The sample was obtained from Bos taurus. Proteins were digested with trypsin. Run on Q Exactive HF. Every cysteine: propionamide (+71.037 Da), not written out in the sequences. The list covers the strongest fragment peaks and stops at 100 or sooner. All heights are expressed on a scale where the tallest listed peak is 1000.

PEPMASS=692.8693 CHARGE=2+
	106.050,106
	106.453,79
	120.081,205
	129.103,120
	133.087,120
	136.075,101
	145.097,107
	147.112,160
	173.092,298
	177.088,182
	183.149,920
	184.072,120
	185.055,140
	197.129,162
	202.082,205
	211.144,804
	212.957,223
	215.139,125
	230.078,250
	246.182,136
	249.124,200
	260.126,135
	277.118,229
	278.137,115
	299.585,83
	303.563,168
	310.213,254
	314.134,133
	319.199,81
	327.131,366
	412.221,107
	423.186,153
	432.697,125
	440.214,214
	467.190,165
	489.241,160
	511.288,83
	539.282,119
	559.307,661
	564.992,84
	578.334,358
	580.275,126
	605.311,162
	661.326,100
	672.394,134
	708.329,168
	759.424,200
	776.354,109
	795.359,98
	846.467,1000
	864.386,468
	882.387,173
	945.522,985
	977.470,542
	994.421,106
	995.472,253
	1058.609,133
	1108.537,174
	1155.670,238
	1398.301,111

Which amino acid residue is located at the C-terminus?
The residue is lysine (K).

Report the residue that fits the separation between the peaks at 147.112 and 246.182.
The separation is 99.070, consistent with valine (V) at residue mass 99.068.

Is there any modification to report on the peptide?
No, none to report.

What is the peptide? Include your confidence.
NDPIVSSLPTDVK
Confidence in the match: 0.99

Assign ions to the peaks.
147.11 [y1], 246.18 [y2], 559.31 [y5], 672.39 [y6], 759.42 [y7], 846.47 [y8], 945.52 [y9], 1058.61 [y10], 1155.67 [y11], 578.33 [y11^2], 230.08 [b2], 327.13 [b3], 440.21 [b4], 539.28 [b5], 129.10 [y1-H2O], 423.19 [b4-NH3], 202.08 [a2], 412.22 [a4], 511.29 [a5], 310.21 [int. PIV], 314.13 [int. PTD]